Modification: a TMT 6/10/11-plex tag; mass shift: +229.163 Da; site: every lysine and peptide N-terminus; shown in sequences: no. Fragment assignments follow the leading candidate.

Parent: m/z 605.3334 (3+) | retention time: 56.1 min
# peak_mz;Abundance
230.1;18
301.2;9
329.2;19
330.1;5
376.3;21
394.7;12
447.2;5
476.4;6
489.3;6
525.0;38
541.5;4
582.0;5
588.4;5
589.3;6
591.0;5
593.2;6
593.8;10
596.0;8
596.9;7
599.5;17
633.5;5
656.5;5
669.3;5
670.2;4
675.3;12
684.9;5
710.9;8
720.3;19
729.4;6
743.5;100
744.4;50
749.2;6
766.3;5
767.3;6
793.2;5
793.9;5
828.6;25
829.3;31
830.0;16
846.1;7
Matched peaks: y1 = 376.3, y4 = 766.3, y11++ = 743.5, b1 = 329.2, b8++ = 525.0, b11++ = 720.3, b5-H2O = 675.3, b11-H2O++ = 710.9, a1 = 301.2, prec-H2O+++ = 599.5
ID: VPGLPMSDQYVK with a sodium ion in place of a proton (+21.982 Da) (unlocalised), probability 30% or something else, probability 70%
Observed mass: 1812.978 Da

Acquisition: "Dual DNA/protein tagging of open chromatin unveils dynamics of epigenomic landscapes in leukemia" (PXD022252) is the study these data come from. The sample was obtained from Homo sapiens. The sample: material: nuclear lysate; extract: streptavidin enrichment of biotin-tagged chromatin proteins. Protein digestion was performed with trypsin. For these measurements the instrument was LTQ Orbitrap and fragmentation was done by CID. Fragments were measured at unit resolution, so match them within 0.5 m/z.